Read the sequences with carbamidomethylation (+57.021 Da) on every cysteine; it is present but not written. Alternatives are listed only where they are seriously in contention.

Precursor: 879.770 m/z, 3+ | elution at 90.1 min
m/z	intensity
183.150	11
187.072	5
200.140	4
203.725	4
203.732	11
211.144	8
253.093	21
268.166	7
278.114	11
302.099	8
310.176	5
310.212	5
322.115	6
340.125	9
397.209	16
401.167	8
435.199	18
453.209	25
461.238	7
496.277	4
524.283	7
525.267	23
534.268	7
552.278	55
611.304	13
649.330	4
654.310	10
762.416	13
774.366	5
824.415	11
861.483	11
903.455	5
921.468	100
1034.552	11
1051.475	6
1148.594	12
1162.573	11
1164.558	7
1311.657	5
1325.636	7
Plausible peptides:
1. DHSLVPIVGEDYYDLPGLEGASYK (90%)
Elemental formula: C120H177N27O40
Measured neutral mass: 2636.288 Da
Residues whose order the peaks leave open: D1-H2, G9-E10, Y13-D14, G17-L18, G20-A21, Y23-K24
Fragment matches: 921.468 [y9], 552.278 [b5], 453.209 [b4], 525.267 [y5], 253.093 [b2], 435.199 [b4-H2O], 397.209 [y3], 762.416 [b7], 611.304 [int(PIVGED)], 183.150 [int(PI-CO)], 861.483 [b8], 824.415 [y8], 1034.552 [y10], 1162.573 [b11], 654.310 [y6], 340.125 [b3], 302.099 [int(GED)], 211.144 [int(PI)], 401.167 [int(VGED)], 524.283 [b10^2], 1164.558 [b22^2], 268.166 [int(LPG)], 1325.636 [b12], 461.238 [y9^2], 534.268 [b5-H2O], 322.115 [b3-H2O], 310.212 [int(LVP)], 187.072 [int(GE)], 903.455 [y9-H2O], 310.176 [y2], 496.277 [int(PIVGE)], 649.330 [b6]

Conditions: Proteolysis: trypsin. The experiment used Q Exactive as its mass spectrometer.